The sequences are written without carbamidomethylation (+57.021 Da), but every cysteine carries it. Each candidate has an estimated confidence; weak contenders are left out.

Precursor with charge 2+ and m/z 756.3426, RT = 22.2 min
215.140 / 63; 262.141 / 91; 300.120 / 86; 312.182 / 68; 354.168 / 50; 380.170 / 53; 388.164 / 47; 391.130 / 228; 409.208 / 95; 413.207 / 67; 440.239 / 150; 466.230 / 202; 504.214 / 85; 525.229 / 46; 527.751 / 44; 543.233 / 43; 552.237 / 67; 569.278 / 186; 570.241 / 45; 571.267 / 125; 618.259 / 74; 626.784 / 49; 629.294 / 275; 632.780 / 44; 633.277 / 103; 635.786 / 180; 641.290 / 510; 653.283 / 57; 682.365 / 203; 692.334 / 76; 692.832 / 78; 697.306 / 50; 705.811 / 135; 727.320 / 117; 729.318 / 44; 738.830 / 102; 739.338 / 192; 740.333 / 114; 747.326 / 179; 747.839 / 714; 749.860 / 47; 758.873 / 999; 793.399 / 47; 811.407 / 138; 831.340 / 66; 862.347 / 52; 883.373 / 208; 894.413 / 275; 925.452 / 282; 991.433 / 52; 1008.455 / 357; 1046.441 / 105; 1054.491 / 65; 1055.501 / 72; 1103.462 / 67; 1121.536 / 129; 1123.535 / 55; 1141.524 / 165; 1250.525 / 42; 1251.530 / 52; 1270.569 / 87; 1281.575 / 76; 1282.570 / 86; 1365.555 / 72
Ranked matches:
1. TECINHQYGFDK, 90%
Chemical formula: C65H94N18O22S
Monoisotopic mass: 1510.6511 Da
Bonds covered: 10 of 11
Precursor neutral mass: 1510.671 Da
Residues whose order the peaks leave open: H6-Q7
What each peak is: y2 at 262.141; internal NHQ at 380.170; internal CIN at 388.164; b3 at 391.130; y3 at 409.208; y4 at 466.230; b4 at 504.214; internal CINH at 525.229; b9-H2O(2+) at 543.233; b9(2+) at 552.237; b5 at 618.259; y5 at 629.294; y10-NH3(2+) at 632.780; y10(2+) at 641.290; y11-NH3(2+) at 697.306; y11(2+) at 705.811; y6-H2O at 739.338; y6-NH3 at 740.333; precursor-H2O(2+) at 747.326; b7 at 883.373; y7 at 894.413; y8-NH3 at 991.433; y8 at 1008.455; b8 at 1046.441; b9 at 1103.462; y9 at 1121.536; b10 at 1250.525; b10 13C at 1251.530; y10 at 1281.575; y10 13C at 1282.570; b11 at 1365.555

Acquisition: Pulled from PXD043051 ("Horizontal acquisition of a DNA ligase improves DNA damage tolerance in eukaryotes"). Organism: Adineta vaga. Conditions of this sample: material: whole animal soluble protein extract. Enzyme used for proteolysis: trypsin. Instrument of acquisition: timsTOF Pro.